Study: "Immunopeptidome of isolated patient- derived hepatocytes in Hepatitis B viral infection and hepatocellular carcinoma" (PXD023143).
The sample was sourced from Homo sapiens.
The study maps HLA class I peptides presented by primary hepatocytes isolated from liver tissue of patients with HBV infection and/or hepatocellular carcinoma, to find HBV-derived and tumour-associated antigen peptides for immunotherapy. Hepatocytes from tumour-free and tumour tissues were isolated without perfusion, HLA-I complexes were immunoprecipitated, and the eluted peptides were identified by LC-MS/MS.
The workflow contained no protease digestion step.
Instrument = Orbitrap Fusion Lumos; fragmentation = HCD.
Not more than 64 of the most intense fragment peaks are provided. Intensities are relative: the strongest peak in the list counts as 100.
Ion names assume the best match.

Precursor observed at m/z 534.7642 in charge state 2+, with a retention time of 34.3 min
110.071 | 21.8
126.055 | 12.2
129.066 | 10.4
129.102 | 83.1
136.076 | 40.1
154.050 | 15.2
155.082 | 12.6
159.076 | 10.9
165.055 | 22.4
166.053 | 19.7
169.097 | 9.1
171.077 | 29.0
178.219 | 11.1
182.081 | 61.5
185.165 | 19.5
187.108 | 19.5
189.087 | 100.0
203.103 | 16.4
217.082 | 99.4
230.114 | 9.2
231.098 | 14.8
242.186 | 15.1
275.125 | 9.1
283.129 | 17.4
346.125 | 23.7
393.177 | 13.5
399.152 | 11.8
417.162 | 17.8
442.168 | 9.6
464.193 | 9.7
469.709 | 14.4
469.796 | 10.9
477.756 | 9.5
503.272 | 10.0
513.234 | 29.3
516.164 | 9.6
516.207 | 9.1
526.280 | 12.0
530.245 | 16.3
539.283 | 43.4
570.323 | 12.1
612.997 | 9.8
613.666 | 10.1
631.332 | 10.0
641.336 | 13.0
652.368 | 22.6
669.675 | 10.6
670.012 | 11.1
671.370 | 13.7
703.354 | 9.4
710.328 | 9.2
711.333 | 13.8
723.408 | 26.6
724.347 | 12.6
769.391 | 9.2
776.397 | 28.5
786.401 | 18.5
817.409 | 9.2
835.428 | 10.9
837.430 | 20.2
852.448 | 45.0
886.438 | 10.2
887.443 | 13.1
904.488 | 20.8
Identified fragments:
182.081 y(1)
283.129 y(2)
539.283 y(4)
652.368 y(5)
723.408 y(6)
852.448 y(7)
217.082 b(2)
346.125 b(3)
417.162 b(4)
530.245 b(5)
786.401 b(7)
887.443 b(8)
393.177 y(3)-H2O
835.428 y(7)-NH3
399.152 b(4)-H2O
189.087 a(2)
230.114 internal QT
242.186 internal IK
136.076 immonium Y
Ranked matches:
- SEEAIKQTY [firm]
Modified residues: none
Molecular formula: C46H73N11O18
Error: +0.3 ppm
Share of listed intensity explained: 47%
From protein: Low-density lipoprotein receptor-related protein 5 (LRP5, O75197)
Protein's organism: Homo sapiens
Measured neutral mass: 1067.514 Da